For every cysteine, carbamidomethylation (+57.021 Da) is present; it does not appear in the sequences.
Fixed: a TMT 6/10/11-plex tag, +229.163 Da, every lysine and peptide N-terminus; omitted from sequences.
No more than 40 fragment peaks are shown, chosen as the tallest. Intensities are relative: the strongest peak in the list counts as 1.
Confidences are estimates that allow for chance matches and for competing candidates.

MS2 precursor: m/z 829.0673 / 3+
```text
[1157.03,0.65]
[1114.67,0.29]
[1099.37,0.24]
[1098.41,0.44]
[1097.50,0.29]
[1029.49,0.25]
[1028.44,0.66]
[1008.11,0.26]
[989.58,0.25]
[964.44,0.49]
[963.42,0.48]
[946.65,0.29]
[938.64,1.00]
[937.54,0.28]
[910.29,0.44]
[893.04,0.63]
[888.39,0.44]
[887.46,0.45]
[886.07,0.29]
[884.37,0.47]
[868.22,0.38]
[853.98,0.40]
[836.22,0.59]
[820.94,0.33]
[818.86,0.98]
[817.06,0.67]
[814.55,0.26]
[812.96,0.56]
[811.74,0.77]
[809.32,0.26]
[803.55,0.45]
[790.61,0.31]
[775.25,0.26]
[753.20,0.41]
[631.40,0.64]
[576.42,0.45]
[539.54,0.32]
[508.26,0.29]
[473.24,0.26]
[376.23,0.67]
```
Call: MWTADEIAQLCYEHYGIR
Reliability: highly likely, 90%
PTMs: only the fixed ones
Molecular formula: C108[13C]4H166N27[15N]O32S2
Theoretical neutral mass: 2484.1769 Da
Mass error: +1.3 ppm
Share of listed intensity explained: 13%
Bonds covered: 5 of 17
Species: Homo sapiens
Annotated peaks:
508.26: y4
937.54: y7 +YEH
1097.50: y8 +C
884.37: y14++
963.42: b6
775.25: b11++
989.58: b14++ +YEH

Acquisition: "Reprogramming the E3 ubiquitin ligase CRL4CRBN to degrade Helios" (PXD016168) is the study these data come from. Organism of origin: Homo sapiens. The digestion used trypsin. Acquired on Orbitrap Fusion Lumos with CID. MS2 resolution: low (0.5 m/z tolerance).